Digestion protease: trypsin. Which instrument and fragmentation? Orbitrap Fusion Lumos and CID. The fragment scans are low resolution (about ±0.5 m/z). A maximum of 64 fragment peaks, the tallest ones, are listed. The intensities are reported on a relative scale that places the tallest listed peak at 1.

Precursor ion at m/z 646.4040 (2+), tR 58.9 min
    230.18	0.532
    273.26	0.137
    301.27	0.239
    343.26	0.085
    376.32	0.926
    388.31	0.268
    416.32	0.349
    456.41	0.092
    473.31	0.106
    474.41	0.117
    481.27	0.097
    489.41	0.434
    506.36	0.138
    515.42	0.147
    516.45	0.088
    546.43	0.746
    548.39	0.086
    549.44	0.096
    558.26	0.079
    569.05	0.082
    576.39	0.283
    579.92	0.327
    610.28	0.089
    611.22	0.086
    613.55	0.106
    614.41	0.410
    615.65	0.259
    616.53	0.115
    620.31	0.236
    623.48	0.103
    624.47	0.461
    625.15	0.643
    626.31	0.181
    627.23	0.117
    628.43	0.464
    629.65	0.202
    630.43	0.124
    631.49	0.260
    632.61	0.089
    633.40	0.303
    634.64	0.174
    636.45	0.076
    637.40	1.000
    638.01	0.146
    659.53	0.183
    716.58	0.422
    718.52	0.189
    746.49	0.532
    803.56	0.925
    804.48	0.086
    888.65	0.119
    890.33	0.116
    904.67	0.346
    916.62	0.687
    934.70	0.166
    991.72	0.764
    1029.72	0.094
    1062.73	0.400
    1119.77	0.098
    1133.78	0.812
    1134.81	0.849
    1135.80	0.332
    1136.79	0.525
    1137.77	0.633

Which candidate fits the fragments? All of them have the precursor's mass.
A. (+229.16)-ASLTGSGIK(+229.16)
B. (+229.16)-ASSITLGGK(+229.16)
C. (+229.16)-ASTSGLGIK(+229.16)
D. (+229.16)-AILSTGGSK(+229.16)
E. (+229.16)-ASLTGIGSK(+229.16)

The answer is C. Compare the matched b and y ions: 12 for A, 6 for B, 14 for C, 5 for D and 8 for E.

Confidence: 99%
Ion assignments:
376.32: y1
489.41: y2
546.43: y3
659.53: y4
716.58: y5
803.56: y6
904.67: y7
991.72: y8
301.27: b1
388.31: b2
576.39: b4
633.40: b5
746.49: b6
916.62: b8
558.26: b4-18
273.26: a1
548.39: a4
718.52: a6
637.40: prec-18(2+)
804.48: y6 13C